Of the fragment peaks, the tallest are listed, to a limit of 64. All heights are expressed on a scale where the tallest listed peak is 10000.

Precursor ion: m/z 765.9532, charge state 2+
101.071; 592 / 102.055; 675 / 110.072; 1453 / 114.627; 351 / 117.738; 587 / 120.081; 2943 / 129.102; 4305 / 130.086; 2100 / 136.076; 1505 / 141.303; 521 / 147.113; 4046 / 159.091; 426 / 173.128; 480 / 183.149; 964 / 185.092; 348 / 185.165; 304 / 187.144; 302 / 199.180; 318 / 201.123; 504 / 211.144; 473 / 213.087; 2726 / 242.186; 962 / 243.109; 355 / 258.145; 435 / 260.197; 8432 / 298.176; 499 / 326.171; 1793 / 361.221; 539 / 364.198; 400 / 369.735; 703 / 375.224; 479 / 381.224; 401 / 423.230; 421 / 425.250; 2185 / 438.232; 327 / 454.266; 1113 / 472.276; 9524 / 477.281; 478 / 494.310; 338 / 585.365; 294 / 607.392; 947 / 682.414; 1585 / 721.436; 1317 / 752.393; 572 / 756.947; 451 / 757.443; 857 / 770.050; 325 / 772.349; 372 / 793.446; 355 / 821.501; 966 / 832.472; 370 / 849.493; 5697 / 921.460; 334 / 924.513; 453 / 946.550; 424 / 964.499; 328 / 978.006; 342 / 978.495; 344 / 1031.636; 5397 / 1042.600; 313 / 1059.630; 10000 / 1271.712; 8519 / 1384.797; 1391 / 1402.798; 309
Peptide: [-17.0265]-QLRLINQPLPDLK
Confidence: 99%
PTMs: cyclisation to pyroglutamate on the N-terminus | Molecular formula: C70H119N19O19 | Precursor mass error: -0.7 ppm | Intensity explained: 84% | Cleavages seen: 10 of 12 | Source protein: Microtubule-associated protein 2 (MAP2, P11137) | Position in protein: 1659-1671 | Species: Homo sapiens | Measured neutral mass: 1529.892 Da | Stretches of unproven order: Q1-R3
Assignments:
- 101.07: immonium Q
- 129.10: y(1)-H2O
- 130.09: y(1)-NH3
- 147.11: y(1)
- 183.15: int(PL-CO)
- 185.09: int(PD-CO)
- 211.14: int(PL)
- 213.09: int(PD)
- 242.19: y(2)-H2O
- 243.11: int(NQ)
- 260.20: y(2)
- 326.17: int(LPD)
- 361.22: b(6)++
- 364.20: b(3)-NH3
- 375.22: y(3)
- 381.22: b(3)
- 425.25: b(7)++
- 454.27: y(4)-H2O
- 472.28: y(4)
- 477.28: b(4)-NH3
- 494.31: b(4)
- 585.37: y(5)
- 607.39: b(5)
- 682.41: y(6)
- 721.44: b(6)
- 756.95: p-H2O++
- 757.44: p-NH3++
- 793.45: y(7)-NH3
- 821.50: a(7)
- 832.47: b(7)-NH3
- 849.49: b(7)
- 924.51: y(8)
- 946.55: b(8)
- 1031.64: a(9)
- 1042.60: b(9)-NH3
- 1059.63: b(9)
- 1271.71: b(11)
- 1384.80: b(12)

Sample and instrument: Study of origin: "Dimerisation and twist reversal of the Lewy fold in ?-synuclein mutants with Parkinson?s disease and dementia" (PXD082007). The sample was sourced from Homo sapiens. The sample was digested using trypsin. Acquired with HCD fragmentation.